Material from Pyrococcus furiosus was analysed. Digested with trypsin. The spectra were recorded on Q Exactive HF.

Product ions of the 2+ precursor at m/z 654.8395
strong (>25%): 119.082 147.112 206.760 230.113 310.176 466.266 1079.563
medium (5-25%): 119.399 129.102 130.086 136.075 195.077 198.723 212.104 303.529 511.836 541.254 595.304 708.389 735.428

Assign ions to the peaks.
  147.112 y1 +K
  310.176 y2 +Y
  466.266 y4 +GV
  595.304 y5 +E
  708.389 y6 +L
  1079.563 y9 +EEL
  230.113 b2 +TQ
  129.102 y1-H2O
  130.086 y1-NH3
  212.104 b2-H2O
  136.075 immonium Y

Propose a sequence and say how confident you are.
TQEELLEGVYK
Estimated probability: 0.99